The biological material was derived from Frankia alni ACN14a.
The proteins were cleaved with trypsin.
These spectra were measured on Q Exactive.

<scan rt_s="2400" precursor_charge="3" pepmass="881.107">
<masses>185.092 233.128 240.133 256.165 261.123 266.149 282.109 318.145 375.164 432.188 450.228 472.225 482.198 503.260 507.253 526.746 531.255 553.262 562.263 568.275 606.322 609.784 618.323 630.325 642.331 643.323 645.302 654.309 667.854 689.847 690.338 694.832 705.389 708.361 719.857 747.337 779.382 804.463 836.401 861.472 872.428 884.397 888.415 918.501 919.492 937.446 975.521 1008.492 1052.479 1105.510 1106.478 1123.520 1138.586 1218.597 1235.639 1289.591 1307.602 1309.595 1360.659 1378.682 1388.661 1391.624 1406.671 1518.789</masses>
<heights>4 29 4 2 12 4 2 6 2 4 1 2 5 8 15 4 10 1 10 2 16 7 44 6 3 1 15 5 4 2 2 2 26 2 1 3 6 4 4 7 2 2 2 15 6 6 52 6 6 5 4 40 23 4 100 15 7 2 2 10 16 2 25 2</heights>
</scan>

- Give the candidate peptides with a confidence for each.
  APATMAVHGTADPSVPYGGGVVVGSSTR
Assignment confidence: 99%
Other contenders: none

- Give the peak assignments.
  185.092 int PS; 233.128 int PY-28; 240.133 b3; 256.165 int GVV; 261.123 int PY; 318.145 int PYG; 375.164 int PYGG; 432.188 int PYGGG; 450.228 y4; 472.225 b5; 507.253 y5; 531.255 int PYGGGV; 553.262 b12-18^2; 562.263 b12^2; 606.322 y6; 618.323 y13^2; 642.331 b7; 645.302 b14-18^2; 654.309 b14^2; 667.854 y14^2; 694.832 b15-18^2; 705.389 y7; 779.382 b8; 804.463 y8; 836.401 b9; 861.472 y9; 918.501 y10; 937.446 b10; 975.521 y11; 1008.492 b11; 1105.510 b12-18; 1123.520 b12; 1138.586 y12; 1218.597 y13-17; 1235.639 y13; 1289.591 b14-18; 1307.602 b14; 1378.682 a15; 1388.661 b15-18; 1406.671 b15; 1518.789 y16

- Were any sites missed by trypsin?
  None present.

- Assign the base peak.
  At m/z 1235.639: y13, corresponding to the last 13 residues (PYGGGVVVGSSTR), charge 1+.

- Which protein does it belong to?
  Esterase/lipase/thioesterase (FRAAL1962, Q0RPC1), residues 202 to 229.